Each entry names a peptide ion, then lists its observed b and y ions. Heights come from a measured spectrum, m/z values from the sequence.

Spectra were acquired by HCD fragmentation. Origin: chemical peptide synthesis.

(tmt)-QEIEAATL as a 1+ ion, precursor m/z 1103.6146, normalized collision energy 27
-----
972.520  54 [b7]
871.472  100 [b6]
800.435  74 [b5]
729.398  70 [b4]
600.355  46 [b3]
487.271  40 [b2]
358.229  18 [b1]
-----

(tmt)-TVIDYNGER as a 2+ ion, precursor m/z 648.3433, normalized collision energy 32
-----
1121.568  21 [b8]
992.525  7 [b7]
965.469  19 [y8]
935.504  10 [b6]
866.400  14 [y7]
821.461  12 [b5]
753.316  10 [y6]
658.397  100 [b4]
638.289  98 [y5]
543.370  16 [b3]
475.226  3 [y4]
430.286  21 [b2]
361.183  3 [y3]
331.218  19 [b1]
304.162  2 [y2]
175.119  36 [y1]
-----

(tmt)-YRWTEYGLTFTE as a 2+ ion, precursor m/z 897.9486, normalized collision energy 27
-----
1546.789  19 [b10]
1402.664  5 [y11]
1399.721  37 [b9]
1298.673  32 [b8]
1185.589  9 [b7]
1128.568  11 [b6]
965.504  15 [b5]
836.462  5 [b4]
830.393  5 [y7]
824.422  100 [b11++]
773.898  83 [b10++]
735.414  3 [b3]
700.364  83 [b9++]
649.840  31 [b8++]
593.298  11 [b7++]
564.787  3 [b6++]
549.335  4 [b2]
497.224  4 [y4]
396.177  9 [y3]
393.234  3 [b1]
249.108  32 [y2]
148.060  5 [y1]
-----

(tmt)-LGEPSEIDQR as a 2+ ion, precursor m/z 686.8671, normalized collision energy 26
-----
1198.615  3 [b9]
1070.557  73 [b8]
1030.480  7 [y9]
955.530  4 [b7]
844.416  13 [y7]
842.446  9 [b6]
713.403  1 [b5]
531.289  5 [y4]
529.318  18 [b3]
418.204  1 [y3]
400.276  2 [b2]
343.254  7 [b1]
303.178  100 [y2]
175.119  4 [y1]
-----

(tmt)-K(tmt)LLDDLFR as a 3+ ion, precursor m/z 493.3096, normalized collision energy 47
-----
1043.650  3 [b5]
928.623  1 [b4]
891.493  7 [y7]
778.409  7 [y6]
665.325  7 [y5]
652.405  2 [b7++]
587.428  5 [b1]
578.871  2 [b6++]
550.298  42 [y4]
522.329  100 [b5++]
464.815  43 [b4++]
435.271  77 [y3]
407.302  12 [b3++]
350.760  18 [b2++]
322.187  13 [y2]
294.218  26 [b1++]
175.119  93 [y1]
-----

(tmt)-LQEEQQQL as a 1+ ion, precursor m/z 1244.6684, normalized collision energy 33
-----
1113.574  45 [b7]
985.515  77 [b6]
857.457  88 [b5]
729.398  100 [b4]
600.355  73 [b3]
471.313  67 [b2]
388.219  2 [y3]
343.254  53 [b1]
260.160  3 [y2]
-----

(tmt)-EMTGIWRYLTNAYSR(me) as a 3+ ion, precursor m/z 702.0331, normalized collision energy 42
-----
1001.505  49 [y8]
958.482  4 [b14++]
947.486  16 [b6]
914.966  9 [b13++]
873.443  20 [y14++]
838.442  32 [y7]
833.435  18 [b12++]
807.923  8 [y13++]
797.916  66 [b11++]
761.406  80 [b5]
757.399  8 [y12++]
740.895  14 [b10++]
725.358  45 [y6]
690.371  5 [b9++]
672.346  5 [y10++]
648.322  100 [b4]
633.829  9 [b8++]
624.310  21 [y5]
591.301  25 [b3]
579.307  7 [y9++]
552.297  24 [b7++]
510.267  15 [y4]
490.253  19 [b2]
439.230  9 [y3]
359.213  44 [b1]
276.167  11 [y2]
189.135  86 [y1]
-----

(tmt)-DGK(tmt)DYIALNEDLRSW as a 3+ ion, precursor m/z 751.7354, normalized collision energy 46
-----
1103.548  2 [y9]
1037.567  2 [b5]
1032.511  1 [y8]
919.427  2 [y7]
874.503  4 [b4]
846.946  2 [b11++]
724.911  2 [b9++]
676.341  3 [y5]
667.890  3 [b8++]
611.348  17 [b7++]
575.829  18 [b6++]
561.314  46 [y4]
519.287  28 [b5++]
448.230  6 [y3]
437.755  100 [b4++]
402.219  4 [b2]
380.242  4 [b3++]
345.197  21 [b1]
292.129  16 [y2]
205.097  13 [y1]
-----

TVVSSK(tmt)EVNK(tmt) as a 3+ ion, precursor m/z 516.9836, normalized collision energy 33
-----
960.556  2 [b7]
718.430  14 [y4]
674.914  100 [y8++]
625.379  84 [y7++]
589.387  12 [y3]
581.863  24 [y6++]
538.347  10 [y5++]
490.319  53 [y2]
416.260  5 [b6++]
376.276  14 [y1]
300.192  7 [b3]
201.123  45 [b2]
-----

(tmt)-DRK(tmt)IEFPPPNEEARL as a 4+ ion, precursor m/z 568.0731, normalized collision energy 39
-----
1022.527  2 [y9]
925.474  5 [y8]
828.421  20 [y7]
731.368  8 [y6]
672.906  2 [b7++]
624.379  14 [b6++]
617.325  6 [y5]
594.670  1 [b11+++]
551.656  3 [b10+++]
550.845  26 [b5++]
513.641  2 [b9+++]
501.298  1 [b2]
488.283  6 [y4]
486.324  3 [b4++]
481.290  25 [b8+++]
463.241  4 [y8++]
448.940  100 [b7+++]
429.782  2 [b3++]
416.589  23 [b6+++]
414.714  2 [y7++]
367.566  52 [b5+++]
359.240  14 [y3]
345.197  7 [b1]
324.552  4 [b4+++]
288.203  2 [y2]
286.857  4 [b3+++]
251.153  3 [b2++]
132.102  2 [y1]
-----